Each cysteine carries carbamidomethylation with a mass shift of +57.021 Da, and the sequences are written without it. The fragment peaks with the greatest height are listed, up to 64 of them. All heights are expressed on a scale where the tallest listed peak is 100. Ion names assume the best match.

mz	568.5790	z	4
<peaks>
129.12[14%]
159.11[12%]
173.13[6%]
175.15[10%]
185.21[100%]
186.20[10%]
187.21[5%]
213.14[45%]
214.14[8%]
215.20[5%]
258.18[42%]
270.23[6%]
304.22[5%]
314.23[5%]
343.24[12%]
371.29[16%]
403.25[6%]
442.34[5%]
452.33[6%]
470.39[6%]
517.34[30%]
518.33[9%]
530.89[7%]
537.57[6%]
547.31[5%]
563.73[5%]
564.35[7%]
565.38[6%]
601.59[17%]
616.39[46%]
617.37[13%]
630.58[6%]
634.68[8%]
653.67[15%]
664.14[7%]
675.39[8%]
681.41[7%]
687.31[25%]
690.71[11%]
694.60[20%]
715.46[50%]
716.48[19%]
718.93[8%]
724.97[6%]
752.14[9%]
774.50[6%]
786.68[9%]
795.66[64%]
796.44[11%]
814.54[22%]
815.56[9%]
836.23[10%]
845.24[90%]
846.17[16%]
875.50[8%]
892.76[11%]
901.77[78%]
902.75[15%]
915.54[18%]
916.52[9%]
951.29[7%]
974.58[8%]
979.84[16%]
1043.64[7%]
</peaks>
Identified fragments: 175.15 y1 +R; 304.22 y2 +E; 403.25 y3 +V; 517.34 y4 +N; 616.39 y5 +V; 715.46 y6 +V; 814.54 y7 +V; 915.54 y8 +T; 1043.64 y9 +K; 630.58 y11++ +TD; 694.60 y12++ +K; 752.14 y13++ +D; 795.66 y14++ +S; 845.24 y15++ +V; 901.77 y16++ +I; 601.59 y16+++; 951.29 y17++ +V; 979.84 y18++ +G; 653.67 y18+++; 687.31 y19+++ +T; 213.14 b2 +VL; 314.23 b3 +T; 371.29 b4 +G; 470.39 b5 +V; 786.68 y14-H2O++; 836.23 y15-H2O++; 892.76 y16-H2O++; 452.33 b5-H2O; 185.21 a2; 343.24 a4; 442.34 a5; 518.33 y4 M+1; 617.37 y5 M+1; 716.48 y6 M+1; 815.56 y7 M+1; 916.52 y8 M+1
What it could be:
1) VLTGVIVSDKTDKTVVVNVER 99%
Modifications: none; Chemical formula: C99H175N27O33; Theoretical neutral mass: 2270.2846 Da; Precursor error: +1.0 ppm; Share of listed intensity explained: 76%; Bond coverage: 18 of 20; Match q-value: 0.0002; Measured neutral mass: 2270.287 Da; Order not fixed by the main ion series: V1-L2, T11-D12

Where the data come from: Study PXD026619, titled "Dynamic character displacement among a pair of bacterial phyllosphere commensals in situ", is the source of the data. The study's record names Rhizobium sp. Leaf68 and Sphingomonas sp. Leaf257. Two leaf commensal bacteria, Sphingomonas Leaf257 and Rhizobium Leaf68, were recovered from Arabidopsis phyllosphere after mono- or co-colonization and their proteomes compared. Growth on agar served as a reference to in planta conditions. The aim was to test whether co-occurrence shifts proteome allocation. The digest was prepared with trypsin. How were the spectra acquired? On Orbitrap Fusion, using HCD. The fragment scans are low resolution (about ±0.5 m/z).